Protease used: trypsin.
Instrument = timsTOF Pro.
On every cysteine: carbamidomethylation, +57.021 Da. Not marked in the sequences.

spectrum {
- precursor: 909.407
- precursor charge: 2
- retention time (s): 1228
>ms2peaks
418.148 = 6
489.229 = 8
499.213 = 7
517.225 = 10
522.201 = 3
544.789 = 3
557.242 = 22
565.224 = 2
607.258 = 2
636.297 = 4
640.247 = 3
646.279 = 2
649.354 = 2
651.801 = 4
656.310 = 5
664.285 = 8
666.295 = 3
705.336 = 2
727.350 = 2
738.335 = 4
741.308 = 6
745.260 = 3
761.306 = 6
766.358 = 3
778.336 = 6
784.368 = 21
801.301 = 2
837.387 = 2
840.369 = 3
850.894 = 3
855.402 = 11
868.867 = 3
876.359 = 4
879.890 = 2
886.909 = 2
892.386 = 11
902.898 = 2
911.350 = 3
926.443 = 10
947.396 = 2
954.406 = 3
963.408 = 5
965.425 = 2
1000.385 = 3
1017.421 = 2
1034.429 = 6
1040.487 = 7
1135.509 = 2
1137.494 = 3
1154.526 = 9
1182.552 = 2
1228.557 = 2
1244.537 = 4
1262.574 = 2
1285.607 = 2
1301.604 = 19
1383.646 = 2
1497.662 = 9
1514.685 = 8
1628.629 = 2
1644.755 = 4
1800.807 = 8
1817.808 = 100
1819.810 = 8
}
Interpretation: SSEGGVFNNAAQVWNHT
Certainty: confident, 99%
Modifications: none
Formula: C78H112N24O27
Explained intensity: 75%
Precursor neutral mass: 1816.799 Da
Order not shown by the fragments: S1-E3, W14-T17
Peaks accounted for: b5 418.148, a6 489.229, b6-H2O 499.213, b6 517.225, y4 557.242, a7 636.297, b7-H2O 646.279, y5 656.310, b7 664.285, b8-NH3 761.306, y6-H2O 766.358, b8 778.336, y6 784.368, y7-H2O 837.387, y7 855.402, b9 892.386, y8 926.443, b10 963.408, b11-NH3 1017.421, b11 1034.429, y9 1040.487, y10-NH3 1137.494, y10 1154.526, b13-NH3 1244.537, y11 1301.604, y12-NH3 1383.646, y14-NH3 1497.662, y14 1514.685, prec 1817.808